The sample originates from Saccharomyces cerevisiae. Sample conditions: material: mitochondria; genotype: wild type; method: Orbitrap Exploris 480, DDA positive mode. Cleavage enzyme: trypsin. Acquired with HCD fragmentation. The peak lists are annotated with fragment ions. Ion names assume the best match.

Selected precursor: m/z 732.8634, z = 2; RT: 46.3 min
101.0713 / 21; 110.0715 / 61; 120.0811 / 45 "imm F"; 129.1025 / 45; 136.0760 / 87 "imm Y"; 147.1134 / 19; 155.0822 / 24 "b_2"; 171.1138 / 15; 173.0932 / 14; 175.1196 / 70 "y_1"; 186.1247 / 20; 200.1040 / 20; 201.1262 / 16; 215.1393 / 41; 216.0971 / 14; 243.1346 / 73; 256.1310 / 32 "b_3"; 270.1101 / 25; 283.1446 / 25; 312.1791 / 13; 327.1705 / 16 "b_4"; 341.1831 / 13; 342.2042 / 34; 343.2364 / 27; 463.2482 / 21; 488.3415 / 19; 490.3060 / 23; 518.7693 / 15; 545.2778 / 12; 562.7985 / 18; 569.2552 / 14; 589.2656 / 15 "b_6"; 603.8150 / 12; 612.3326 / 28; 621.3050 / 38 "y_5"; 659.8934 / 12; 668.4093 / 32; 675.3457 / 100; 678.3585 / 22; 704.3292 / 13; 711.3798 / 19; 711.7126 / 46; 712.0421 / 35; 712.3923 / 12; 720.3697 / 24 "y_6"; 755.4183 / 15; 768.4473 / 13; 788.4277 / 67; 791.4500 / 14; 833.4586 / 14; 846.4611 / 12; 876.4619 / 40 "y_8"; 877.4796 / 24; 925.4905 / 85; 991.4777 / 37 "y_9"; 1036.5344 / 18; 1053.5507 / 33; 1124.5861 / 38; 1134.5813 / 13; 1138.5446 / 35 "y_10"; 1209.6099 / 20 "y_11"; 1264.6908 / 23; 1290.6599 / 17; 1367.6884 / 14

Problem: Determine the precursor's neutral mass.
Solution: 1463.712 Da. Working: subtract the proton mass 1.00728 from the m/z, then multiply by 2.

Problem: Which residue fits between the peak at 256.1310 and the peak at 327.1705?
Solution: The observed gap, 71.0395, agrees with the residue mass of alanine (A), 71.0371.

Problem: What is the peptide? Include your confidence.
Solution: PGTAFDGVVGPYER (99%)

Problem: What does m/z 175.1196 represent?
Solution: m/z: 175.1196 | Ion: y_1 | Description: the last residue (R), charge 1+